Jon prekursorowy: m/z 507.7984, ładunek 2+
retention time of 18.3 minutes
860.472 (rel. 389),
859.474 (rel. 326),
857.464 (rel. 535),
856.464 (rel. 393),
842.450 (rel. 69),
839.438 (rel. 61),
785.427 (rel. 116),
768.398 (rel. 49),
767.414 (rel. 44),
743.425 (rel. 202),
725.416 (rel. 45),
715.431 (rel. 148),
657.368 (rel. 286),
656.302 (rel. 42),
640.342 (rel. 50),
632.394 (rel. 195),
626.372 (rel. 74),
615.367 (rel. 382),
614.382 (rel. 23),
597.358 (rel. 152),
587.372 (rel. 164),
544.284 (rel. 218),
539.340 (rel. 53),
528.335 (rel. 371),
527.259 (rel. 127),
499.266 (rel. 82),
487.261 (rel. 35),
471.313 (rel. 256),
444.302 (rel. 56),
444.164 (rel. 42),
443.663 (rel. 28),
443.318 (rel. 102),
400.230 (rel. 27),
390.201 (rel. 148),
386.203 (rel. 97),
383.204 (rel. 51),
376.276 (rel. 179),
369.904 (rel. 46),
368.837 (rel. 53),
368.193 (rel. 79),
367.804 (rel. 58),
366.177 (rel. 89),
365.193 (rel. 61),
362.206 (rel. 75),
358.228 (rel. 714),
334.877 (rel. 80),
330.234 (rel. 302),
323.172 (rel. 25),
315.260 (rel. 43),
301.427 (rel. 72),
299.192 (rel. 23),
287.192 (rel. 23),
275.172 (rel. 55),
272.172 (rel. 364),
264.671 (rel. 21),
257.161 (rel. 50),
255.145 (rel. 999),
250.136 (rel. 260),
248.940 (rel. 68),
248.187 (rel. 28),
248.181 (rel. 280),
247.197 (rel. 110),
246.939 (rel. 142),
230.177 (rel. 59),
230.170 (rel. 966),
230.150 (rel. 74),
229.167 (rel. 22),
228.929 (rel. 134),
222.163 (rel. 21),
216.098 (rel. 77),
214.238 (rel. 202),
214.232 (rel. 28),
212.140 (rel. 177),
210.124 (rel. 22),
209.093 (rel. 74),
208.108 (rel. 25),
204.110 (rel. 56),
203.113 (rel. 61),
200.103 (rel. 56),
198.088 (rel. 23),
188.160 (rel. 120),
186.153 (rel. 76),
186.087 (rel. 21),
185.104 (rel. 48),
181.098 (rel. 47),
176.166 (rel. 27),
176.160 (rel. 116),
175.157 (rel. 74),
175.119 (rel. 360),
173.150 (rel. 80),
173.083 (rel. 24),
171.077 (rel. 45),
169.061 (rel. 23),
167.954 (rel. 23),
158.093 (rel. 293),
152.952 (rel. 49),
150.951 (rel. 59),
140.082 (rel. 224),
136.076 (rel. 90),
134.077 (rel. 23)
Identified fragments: y(2)-NH3 (255.145) | cleaved tag (230.170) | b(1) (358.228) | b(4) (615.367) | b(3) (528.335) | y(2) (272.172) | y(1) (175.119) | a(1) (330.234) | y(1)-NH3 (158.093) | y(6) (657.368) | b(2) (471.313) | y(5) (544.284) | b(5) (743.425) | a(4) (587.372) | b(4)-H2O (597.358) | a(5) (715.431) | y(5)-NH3 (527.259) | a(2) (443.318) | internal IGSQ (386.203) | y(3)-NH3 (383.204) | y(6)-NH3 (640.342) | b(5)-H2O (725.416) | y(4) (487.261) | y(3) (400.230)
Possible identities: {"[+229.1629]-QIGSQPR": "near certain"}
Error: +0.2 ppm; Cleavages seen: 6 of 6; Protein match: MKIAA0297 protein (Tecpr2, Q6ZQE1); Residues: 213-219; Species: Mus musculus; Observed mass: 1013.582 Da; Stretches of unproven order: none

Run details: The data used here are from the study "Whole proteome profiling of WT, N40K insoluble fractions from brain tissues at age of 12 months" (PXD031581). Sampled organism(s): Mus musculus. The sample: run type: fraction series; material: hippocampus; time: 12 months of age; extract: RIPA-insoluble fraction (8 M urea, 2% SDS); tmt mix: wild type and N40K transgenic; fraction: 36. The protease here was trypsin. Which instrument and fragmentation? Q Exactive HF and HCD.